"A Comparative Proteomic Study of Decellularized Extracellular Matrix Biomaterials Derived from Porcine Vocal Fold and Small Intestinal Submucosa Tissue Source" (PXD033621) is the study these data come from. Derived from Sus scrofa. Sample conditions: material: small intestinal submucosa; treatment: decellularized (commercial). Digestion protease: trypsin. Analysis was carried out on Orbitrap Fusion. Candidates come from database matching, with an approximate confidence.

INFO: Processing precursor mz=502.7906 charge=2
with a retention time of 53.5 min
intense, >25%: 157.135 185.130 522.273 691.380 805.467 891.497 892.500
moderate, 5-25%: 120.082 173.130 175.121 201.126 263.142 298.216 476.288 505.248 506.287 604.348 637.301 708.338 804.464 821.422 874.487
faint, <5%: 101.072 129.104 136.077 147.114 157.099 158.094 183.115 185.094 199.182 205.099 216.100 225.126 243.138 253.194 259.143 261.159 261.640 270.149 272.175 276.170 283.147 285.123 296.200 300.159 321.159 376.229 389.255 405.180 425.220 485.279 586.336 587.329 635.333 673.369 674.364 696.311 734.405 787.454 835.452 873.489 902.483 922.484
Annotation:
| m/z | ion |
|---|---|
| 175.121 | y1 |
| 276.170 | y2 |
| 389.255 | y3 |
| 476.288 | y4 |
| 604.348 | y5 |
| 691.380 | y6 |
| 804.464 | y7 |
| 891.497 | y8 |
| 201.126 | b2 |
| 158.094 | y1-NH3 |
| 259.143 | y2-NH3 |
| 586.336 | y5-H2O |
| 673.369 | y6-H2O |
| 873.489 | y8-H2O |
| 183.115 | b2-H2O |
| 296.200 | b3-H2O |
| 173.130 | a2 |
| 101.072 | immonium Q |
Best hit: ISLSQSLTR
Estimated probability: 0.99
Chemical formula: C42H77N13O15